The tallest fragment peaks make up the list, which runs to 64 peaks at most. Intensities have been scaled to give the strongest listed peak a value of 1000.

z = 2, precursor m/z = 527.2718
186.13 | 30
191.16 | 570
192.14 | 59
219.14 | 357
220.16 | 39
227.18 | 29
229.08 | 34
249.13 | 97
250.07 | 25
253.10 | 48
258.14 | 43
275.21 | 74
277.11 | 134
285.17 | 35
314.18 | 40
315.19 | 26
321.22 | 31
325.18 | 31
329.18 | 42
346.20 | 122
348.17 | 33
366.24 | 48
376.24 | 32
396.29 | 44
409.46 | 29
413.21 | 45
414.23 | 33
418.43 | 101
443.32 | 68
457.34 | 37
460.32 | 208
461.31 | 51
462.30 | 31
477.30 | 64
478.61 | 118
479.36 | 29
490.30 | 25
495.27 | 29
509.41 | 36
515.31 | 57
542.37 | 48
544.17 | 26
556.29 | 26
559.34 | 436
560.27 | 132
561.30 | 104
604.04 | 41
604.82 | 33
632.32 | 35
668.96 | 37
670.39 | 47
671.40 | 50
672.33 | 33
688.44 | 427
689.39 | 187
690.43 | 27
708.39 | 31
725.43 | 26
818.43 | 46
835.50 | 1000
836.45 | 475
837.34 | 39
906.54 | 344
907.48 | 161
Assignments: 275.21 (y2 +QK), 346.20 (y3 +A), 460.32 (y4 +N), 559.34 (y5 +V), 688.44 (y6 +E), 835.50 (y7 +F), 418.43 (y7++), 906.54 (y8 +A), 219.14 (b2 +FA), 366.24 (b3 +F), 495.27 (b4 +E), 708.39 (b6 +VN), 907.48 (b8 +AQ), 443.32 (y4-NH3), 542.37 (y5-NH3), 670.39 (y6-H2O), 671.40 (y6-NH3), 818.43 (y7-NH3), 348.17 (b3-H2O), 477.30 (b4-H2O), 191.16 (a2), 461.31 (y4 isotope), 560.27 (y5 isotope), 689.39 (y6 isotope), 836.45 (y7 isotope)
Sequence: FAFEVNAQK (firm)
Formula: C49H72N12O14
Theoretical neutral mass: 1052.5291 Da
Intensity explained: 75%
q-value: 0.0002
Measured neutral mass: 1052.529 Da
Order not fixed by the main ion series: none

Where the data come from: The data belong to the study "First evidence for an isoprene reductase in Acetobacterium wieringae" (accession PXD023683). The enzyme used for digestion was trypsin. Mass spectrometer: Orbitrap Fusion Lumos. Fragmentation method: HCD. Fragments were measured at unit resolution, so match them within 0.5 m/z.